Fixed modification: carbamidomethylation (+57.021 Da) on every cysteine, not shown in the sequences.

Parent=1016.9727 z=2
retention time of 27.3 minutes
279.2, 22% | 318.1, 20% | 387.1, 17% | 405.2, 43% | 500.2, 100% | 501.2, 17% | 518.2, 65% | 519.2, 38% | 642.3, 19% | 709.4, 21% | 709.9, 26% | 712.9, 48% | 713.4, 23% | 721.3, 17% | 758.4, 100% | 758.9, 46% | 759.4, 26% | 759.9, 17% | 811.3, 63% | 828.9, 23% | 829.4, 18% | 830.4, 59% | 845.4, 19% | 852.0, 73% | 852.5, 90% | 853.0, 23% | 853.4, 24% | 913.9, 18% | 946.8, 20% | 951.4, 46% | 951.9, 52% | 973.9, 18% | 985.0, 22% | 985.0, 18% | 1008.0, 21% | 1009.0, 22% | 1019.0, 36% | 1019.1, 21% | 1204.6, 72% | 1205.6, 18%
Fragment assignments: [(758.4, "y13²⁺"), (500.2, "b5-H2O"), (1204.6, "y10"), (518.2, "b5"), (811.3, "b8-H2O"), (951.4, "b17²⁺"), (405.2, "b4"), (709.9, "y12²⁺"), (713.4, "b13²⁺"), (279.2, "y2"), (1008.0, "parent-H2O²⁺"), (318.1, "b3"), (1205.6, "y10 isotope"), (829.4, "b8"), (387.1, "b4-H2O"), (501.2, "b5-H2O isotope")]
Candidate: SDDSIPDVPQKQDETVM[+15.9949]L
Confidence: 99%
Modifications: oxidation on M17
Calculated mass: 2031.9307 Da
Precursor mass error: +0.1 ppm
Protein: Reticulon-4 (RTN4, Q9NQC3)
Residues: 749-766
Taxon: Homo sapiens
Neutral mass: 2031.931 Da
Residues whose order the peaks leave open: S1-D3, D7-V8, P9-D13, E14-V16

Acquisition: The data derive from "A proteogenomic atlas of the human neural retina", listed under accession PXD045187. The sample was sourced from Homo sapiens. The sample: material: neural retina; clinical group: healthy (no visual impairment). The peptides come from proteins digested with chymotrypsin. The peptides were measured on timsTOF Pro 2. The fragment scans are low resolution (about ±0.5 m/z).